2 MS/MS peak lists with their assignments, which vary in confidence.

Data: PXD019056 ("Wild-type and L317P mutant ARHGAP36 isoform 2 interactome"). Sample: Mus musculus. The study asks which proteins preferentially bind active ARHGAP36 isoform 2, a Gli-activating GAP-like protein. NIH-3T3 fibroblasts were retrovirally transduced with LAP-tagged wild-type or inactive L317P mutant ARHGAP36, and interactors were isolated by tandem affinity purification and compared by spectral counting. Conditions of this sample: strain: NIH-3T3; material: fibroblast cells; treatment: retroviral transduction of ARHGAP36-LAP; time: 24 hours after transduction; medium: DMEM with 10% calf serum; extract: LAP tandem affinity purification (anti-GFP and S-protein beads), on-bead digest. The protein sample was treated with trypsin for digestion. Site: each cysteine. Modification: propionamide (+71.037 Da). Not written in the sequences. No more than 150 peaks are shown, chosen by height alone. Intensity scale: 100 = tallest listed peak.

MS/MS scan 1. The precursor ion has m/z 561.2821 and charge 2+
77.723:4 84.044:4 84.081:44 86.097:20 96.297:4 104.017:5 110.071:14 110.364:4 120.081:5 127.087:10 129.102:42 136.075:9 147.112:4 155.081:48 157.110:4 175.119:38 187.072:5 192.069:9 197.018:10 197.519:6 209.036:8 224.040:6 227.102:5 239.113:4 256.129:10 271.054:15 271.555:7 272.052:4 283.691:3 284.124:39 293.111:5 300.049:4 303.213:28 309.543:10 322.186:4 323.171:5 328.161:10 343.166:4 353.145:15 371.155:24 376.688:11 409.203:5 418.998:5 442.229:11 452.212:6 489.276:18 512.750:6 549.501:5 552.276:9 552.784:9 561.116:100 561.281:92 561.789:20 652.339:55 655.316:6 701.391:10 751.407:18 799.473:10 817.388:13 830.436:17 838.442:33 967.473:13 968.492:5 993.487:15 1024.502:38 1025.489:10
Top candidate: PGESVYGEKR (99%)
Precursor error: -1.5 ppm
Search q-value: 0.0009
Protein: rRNA 2'-O-methyltransferase fibrillarin (Fbl, P35550)
Order not shown by the fragments: G7-E8
Annotation:
175.119	y(1)
303.213	y(2)
489.276	y(4)
652.339	y(5)
751.407	y(6)
838.442	y(7)
967.473	y(8)
1024.502	y(9)
512.750	y(9)^2
155.081	b(2)
284.124	b(3)
371.155	b(4)
353.145	b(4)-H2O
452.212	b(5)-H2O
127.087	a(2)
256.129	a(3)
552.276	p-H2O^2
561.281	p^2
187.072	internal-GE
84.044	E-H2O immonium
84.081	K-NH3 immonium
136.075	Y immonium

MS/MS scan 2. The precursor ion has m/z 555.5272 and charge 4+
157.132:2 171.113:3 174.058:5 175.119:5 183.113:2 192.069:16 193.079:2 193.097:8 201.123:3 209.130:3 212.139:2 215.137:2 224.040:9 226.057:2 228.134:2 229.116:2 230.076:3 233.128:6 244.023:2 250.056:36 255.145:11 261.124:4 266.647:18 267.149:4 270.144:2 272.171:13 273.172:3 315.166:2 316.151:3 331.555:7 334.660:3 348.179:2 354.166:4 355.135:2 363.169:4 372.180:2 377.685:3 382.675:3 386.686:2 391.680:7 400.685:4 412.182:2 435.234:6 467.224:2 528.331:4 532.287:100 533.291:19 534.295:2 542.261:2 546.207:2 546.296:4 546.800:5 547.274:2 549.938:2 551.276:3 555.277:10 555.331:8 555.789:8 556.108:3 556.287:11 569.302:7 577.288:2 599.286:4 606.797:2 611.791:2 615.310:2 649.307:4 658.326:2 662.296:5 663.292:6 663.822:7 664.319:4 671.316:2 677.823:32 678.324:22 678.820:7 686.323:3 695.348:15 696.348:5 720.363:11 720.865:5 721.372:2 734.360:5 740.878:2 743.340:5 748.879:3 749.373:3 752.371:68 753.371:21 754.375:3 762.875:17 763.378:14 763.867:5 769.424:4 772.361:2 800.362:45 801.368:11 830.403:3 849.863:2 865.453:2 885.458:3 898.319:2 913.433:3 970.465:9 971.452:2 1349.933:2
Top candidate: RGNMPQR(me2)GGGGGSGGIGYPYPR (20%); alternatively R(me2)GNMPQRGGGGGSGGIGYPYPR (15%)
Positional isomers that this scan does not fully resolve.
Annotation (best match):
175.119	y(1)
272.171	y(2)
435.234	y(3)
532.287	y(4)
266.647	y(4)^2
695.348	y(5)
348.179	y(5)^2
752.371	y(6)
865.453	y(7)
577.288	b(12)^2
649.307	b(14)^2
677.823	b(15)^2
734.360	b(16)^2
762.875	b(17)^2
255.145	y(2)-NH3
611.791	b(13)-H2O^2
551.276	p-NH3^4
171.113	internal-GI
228.134	internal-GGI
233.128	internal-YP-CO
261.124	internal-YP
315.166	internal-SGGI
267.149	y(4)^2 M+1
273.172	y(2) M+1
533.291	y(4) M+1
534.295	y(4) M+2
678.324	b(15)^2 M+1
678.820	b(15)^2 M+2
696.348	y(5) M+1
753.371	y(6) M+1
754.375	y(6) M+2
763.378	b(17)^2 M+1